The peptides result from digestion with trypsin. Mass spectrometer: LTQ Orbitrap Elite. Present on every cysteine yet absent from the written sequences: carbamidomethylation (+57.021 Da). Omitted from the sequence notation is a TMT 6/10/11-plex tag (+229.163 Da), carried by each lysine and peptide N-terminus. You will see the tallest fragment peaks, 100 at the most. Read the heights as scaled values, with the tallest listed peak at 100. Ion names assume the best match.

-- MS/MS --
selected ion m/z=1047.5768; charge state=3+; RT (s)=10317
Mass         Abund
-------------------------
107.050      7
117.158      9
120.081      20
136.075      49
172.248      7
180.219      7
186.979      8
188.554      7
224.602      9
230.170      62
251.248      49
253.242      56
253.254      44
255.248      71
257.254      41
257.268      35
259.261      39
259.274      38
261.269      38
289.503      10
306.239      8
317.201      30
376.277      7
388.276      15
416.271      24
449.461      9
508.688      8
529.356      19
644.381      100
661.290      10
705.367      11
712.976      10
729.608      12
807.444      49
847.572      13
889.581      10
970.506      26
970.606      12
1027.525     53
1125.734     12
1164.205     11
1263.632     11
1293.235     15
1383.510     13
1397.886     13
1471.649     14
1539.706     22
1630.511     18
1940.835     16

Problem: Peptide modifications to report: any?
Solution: None.

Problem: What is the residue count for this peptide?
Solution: Residues: 21.

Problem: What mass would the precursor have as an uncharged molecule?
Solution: First m/z − 1.00728, then × 3: 3139.709 Da.

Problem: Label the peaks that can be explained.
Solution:
376.277	y_1
847.572	y_3
317.201	b_1
416.271	b_2
529.356	b_3
644.381	b_4
807.444	b_5
970.506	b_6
1027.525	b_7
1539.706	b_11
388.276	a_2
120.081	imm. F
136.075	imm. Y
230.170	tag ion

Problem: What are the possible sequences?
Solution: SVLDYYGFSYDIIEVNSVNKK (prob. 0.99)

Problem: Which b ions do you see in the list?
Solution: b1, b2, b3, b4, b5, b6, b7 and b11.

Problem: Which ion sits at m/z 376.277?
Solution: The ion y_1 accounts for m/z 376.277: the last residue (K), charge 1+.